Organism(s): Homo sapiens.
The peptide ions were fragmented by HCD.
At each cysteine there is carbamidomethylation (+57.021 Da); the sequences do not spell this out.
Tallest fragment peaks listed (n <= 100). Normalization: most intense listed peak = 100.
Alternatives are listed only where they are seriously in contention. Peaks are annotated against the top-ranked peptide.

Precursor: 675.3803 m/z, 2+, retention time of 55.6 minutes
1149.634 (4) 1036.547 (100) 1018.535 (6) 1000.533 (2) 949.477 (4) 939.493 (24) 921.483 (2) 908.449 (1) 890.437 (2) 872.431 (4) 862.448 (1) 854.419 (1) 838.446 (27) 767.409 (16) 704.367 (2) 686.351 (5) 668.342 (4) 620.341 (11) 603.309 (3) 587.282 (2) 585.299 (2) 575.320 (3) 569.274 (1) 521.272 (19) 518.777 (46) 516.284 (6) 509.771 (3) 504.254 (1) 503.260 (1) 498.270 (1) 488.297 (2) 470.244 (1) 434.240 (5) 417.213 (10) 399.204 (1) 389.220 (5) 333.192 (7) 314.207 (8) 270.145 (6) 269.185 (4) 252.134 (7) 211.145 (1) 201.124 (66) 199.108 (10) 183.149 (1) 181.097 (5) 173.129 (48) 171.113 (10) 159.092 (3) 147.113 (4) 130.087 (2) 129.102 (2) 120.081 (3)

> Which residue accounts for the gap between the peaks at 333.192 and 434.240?
It works out to 101.048, which fits threonine (T) (residue mass 101.048).

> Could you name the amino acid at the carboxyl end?
Lysine, K.

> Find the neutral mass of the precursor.
1348.746 Da, from (m/z − 1.00728) × 2.

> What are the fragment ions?
147.113: y(1), 333.192: y(2), 434.240: y(3), 521.272: y(4), 620.341: y(5), 767.409: y(6), 838.446: y(7), 939.493: y(8), 1036.547: y(9), 518.777: y(9)^2, 1149.634: y(10), 575.320: y(10)^2, 201.124: b(2), 314.207: b(3), 129.102: y(1)-H2O, 130.087: y(1)-NH3, 417.213: y(3)-NH3, 503.260: y(4)-H2O, 603.309: y(5)-NH3, 921.483: y(8)-H2O, 1018.535: y(9)-H2O, 509.771: y(9)-H2O^2, 173.129: a(2), 171.113: internal PT-CO, 181.097: internal PT-H2O, 183.149: internal IP-CO, 199.108: internal PT, 211.145: internal IP, 252.134: internal PTA-H2O, 270.145: internal PTA, 516.284: internal PTAFV, 120.081: immonium F, 159.092: immonium W

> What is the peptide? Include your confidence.
1) SLIPTAFVSTWK 0.99

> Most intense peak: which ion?
The m/z 1036.547 peak is y(9), meaning the last 9 residues (PTAFVSTWK), charge 1+.

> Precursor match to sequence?
The error is +5.2 ppm, given a calculated m/z of 675.3768.

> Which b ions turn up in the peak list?
b2 and b3.